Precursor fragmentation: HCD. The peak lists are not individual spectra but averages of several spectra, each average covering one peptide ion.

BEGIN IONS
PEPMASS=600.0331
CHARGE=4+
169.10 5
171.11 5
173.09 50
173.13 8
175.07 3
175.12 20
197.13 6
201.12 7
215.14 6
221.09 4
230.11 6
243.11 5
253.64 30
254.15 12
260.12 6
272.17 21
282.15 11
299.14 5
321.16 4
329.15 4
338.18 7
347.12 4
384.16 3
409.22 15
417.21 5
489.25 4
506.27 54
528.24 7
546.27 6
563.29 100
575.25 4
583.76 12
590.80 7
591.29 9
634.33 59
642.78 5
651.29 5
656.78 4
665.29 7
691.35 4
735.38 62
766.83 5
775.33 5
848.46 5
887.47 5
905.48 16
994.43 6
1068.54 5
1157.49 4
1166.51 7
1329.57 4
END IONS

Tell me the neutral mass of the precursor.
2396.103 Da, found by subtracting 1.00728 from the m/z and multiplying the difference by 4.

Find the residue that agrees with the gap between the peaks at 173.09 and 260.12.
The separation is 87.03, consistent with serine (S) at residue mass 87.03.

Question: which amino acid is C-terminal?
R = arginine.

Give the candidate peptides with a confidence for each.
TASSGDYNKNQYYGITAGPAYR 99%

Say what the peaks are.
int PA 169.10; int GI 171.11; b2 173.09; int SS 175.07; y1 175.12; int IT-H2O 197.13; int IT 215.14; int YG 221.09; int TAG 230.11; int NQ 243.11; y4^2+ 253.64; int GIT-H2O 254.15; b3 260.12; int GIT 272.17; y5^2+ 282.15; y2-NH3 321.16; b4-H2O 329.15; y2 338.18; int SSGD 347.12; int YYG 384.16; y3 409.22; y4-NH3 489.25; y4 506.27; y5-NH3 546.27; y5 563.29; b11-NH3^2+ 575.25; b11^2+ 583.76; y6 634.33; b12-NH3^2+ 656.78; b12^2+ 665.29; y7 735.38; b14^2+ 775.33; y8 848.46; y9-H2O 887.47; y9 905.48; y10 1068.54; b11 1166.51; b12 1329.57

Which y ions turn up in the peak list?
y1, y2, y3, y4, y5, y6, y7, y8, y9 and y10.